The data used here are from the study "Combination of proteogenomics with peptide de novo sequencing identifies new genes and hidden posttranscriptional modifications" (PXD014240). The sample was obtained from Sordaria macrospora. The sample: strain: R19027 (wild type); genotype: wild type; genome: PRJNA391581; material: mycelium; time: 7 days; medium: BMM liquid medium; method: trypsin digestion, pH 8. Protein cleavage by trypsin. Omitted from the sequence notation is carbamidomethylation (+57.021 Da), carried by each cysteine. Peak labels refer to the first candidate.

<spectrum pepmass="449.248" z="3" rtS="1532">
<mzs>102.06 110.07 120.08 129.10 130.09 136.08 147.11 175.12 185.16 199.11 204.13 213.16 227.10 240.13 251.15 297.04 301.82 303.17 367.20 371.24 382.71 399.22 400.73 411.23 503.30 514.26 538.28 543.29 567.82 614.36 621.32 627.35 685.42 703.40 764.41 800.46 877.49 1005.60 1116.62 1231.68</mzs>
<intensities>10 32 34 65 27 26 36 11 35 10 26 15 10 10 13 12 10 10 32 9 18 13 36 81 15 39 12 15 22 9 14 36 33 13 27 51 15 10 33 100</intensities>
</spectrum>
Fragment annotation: [(102.06, "immonium E"), (110.07, "immonium H"), (120.08, "immonium F"), (129.10, "y1-H2O"), (130.09, "y1-NH3"), (136.08, "immonium Y"), (147.11, "y1"), (199.11, "internal PE-CO"), (204.13, "y2"), (227.10, "internal PE"), (251.15, "internal LH"), (367.20, "y3"), (382.71, "y6++"), (411.23, "y10+++"), (503.30, "y8++"), (514.26, "y4"), (567.82, "y9++"), (627.35, "y5"), (764.41, "y6"), (877.49, "y7"), (1116.62, "y9-H2O"), (1231.68, "y10")]
Putative IDs:
- NPEKLHLFYGK: 99%
Mods: none
Calculated monoisotopic mass: 1344.7190 Da
Share of listed intensity explained: 69%
Cleavages seen: 10 of 10
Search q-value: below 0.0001
Source protein: Uncharacterized protein (SMACR_01977, A0A8S8ZPR4)
Residues: 58-68
Protein's organism: Sordaria macrospora
Stretches of unproven order: none